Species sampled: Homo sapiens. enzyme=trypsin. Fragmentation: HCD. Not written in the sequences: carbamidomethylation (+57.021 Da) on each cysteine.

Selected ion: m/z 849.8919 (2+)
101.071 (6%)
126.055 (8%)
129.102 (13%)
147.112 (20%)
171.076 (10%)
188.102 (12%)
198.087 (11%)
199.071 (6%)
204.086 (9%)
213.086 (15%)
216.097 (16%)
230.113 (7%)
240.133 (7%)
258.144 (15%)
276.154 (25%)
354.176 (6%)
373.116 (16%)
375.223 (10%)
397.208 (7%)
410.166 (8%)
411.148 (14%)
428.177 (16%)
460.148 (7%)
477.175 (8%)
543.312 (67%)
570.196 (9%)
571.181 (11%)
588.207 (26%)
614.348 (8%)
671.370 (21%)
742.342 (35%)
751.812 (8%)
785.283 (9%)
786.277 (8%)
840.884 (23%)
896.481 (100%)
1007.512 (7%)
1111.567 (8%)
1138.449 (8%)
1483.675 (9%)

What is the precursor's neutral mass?
Mass (neutral) 1697.769 Da, computed as (m/z − 1.00728) × 2.

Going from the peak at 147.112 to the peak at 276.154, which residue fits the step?
The two peaks differ by 129.042; this matches glutamate (E), residue mass 129.043.

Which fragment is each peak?
896.481,y9
543.312,y5
742.342,y14 2+
588.207,b5
276.154,y2
840.884,parent-H2O 2+
671.370,y7
147.112,y1
216.097,b2
373.116,int(PDC)
428.177,b4
213.086,int(PD)
258.144,y2-H2O
411.148,b4-NH3
129.102,y1-H2O
188.102,a2
571.181,b5-NH3
198.087,b2-H2O
375.223,y3
785.283,b7-H2O
1483.675,y14
570.196,b5-H2O
1111.567,y11
1138.449,b11-H2O
410.166,b4-H2O
614.348,y6
786.277,b7-NH3
397.208,int(PAVE)
1007.512,y10-NH3
240.133,int(APA)
460.148,int(SPDC)
354.176,int(QPQ)
199.071,b2-NH3
101.071,a1

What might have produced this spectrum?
{"QSPDCSQPQGAPAVEK": 0.99}

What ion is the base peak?
m/z 896.481 represents y9, namely the last 9 residues (PQGAPAVEK), charge 1+.

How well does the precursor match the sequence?
The deviation from the calculated m/z of 849.8912 is +0.8 ppm.

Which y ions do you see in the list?
y1, y2, y3, y5, y6, y7, y9, y11 and y14.

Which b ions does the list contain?
b2, b4 and b5.